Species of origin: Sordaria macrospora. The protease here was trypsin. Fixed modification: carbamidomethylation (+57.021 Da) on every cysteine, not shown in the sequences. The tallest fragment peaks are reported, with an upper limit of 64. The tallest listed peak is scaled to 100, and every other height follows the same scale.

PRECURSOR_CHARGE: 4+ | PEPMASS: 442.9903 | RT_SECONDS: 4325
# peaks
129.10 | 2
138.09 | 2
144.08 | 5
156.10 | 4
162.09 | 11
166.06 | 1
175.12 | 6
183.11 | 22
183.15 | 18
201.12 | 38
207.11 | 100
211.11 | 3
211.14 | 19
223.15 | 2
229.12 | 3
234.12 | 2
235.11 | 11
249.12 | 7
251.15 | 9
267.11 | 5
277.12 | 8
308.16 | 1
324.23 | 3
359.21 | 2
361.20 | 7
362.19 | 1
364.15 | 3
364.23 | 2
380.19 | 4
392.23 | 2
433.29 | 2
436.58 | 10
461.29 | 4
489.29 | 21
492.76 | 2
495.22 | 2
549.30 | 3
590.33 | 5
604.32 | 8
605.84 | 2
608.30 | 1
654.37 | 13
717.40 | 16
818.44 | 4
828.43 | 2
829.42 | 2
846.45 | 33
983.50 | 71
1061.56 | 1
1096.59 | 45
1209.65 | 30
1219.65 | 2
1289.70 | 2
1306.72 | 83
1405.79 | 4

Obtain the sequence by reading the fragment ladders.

A precursor at m/z 442.9903 with charge 4+ means a neutral mass of 1767.932 Da.

y series read C-terminus first; origin at water plus a proton (19.018):
y1 175.12: +156.10 = R
y2 361.20: +186.08 = W
y3 489.29: +128.09 = K
y4 604.32: +115.03 = D
y5 717.40: +113.08 = L/I
y6 846.45: +129.05 = E
y7 983.50: +137.05 = H
y8 1096.59: +113.09 = L/I
y10 1306.72: +210.13 = possibly L/I + P (order not shown)
y11 1405.79: +99.07 = V
Delta (MH+ - last y): 363.15 = a gap, not read here

b ladder, read from the N-terminal end, beginning with a proton (1.007):
b2 235.11: +234.10 = possibly A + Y, or F + S, or H + P (order not shown)
b3 364.15: +129.04 = E

From these steps alone: [234.10 Da]EV[210.13 Da]LHELDKWR. L is written for L/I.

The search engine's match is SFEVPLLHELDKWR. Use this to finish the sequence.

234.10: SF, 234.100 by calculation
210.13: PL, 210.137 by calculation
Peptide mass: 1767.931 Da (calculated).

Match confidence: almost certain, 99%
Fragment matches: 207.11 -> a2, 1306.72 -> y10, 983.50 -> y7, 1096.59 -> y8, 201.12 -> internal EV-28, 846.45 -> y6, 489.29 -> y3, 211.14 -> internal PL, 183.15 -> internal PL-28, 717.40 -> y5, 235.11 -> b2, 251.15 -> internal LH, 604.32 -> y4, 277.12 -> internal FE, 249.12 -> internal FE-28, 361.20 -> y2, 175.12 -> y1, 590.33 -> internal PLLHE, 267.11 -> internal HE, 380.19 -> internal LHE, 1405.79 -> y11, 461.29 -> internal PLLH, 364.15 -> b3, 211.11 -> internal EV-18, 229.12 -> internal EV, 324.23 -> internal PLL, 223.15 -> internal LH-28, 495.22 -> internal HELD, 829.42 -> y6-17, 359.21 -> y5(2+), 828.43 -> y6-18, 364.23 -> internal LLH, 1289.70 -> y10-17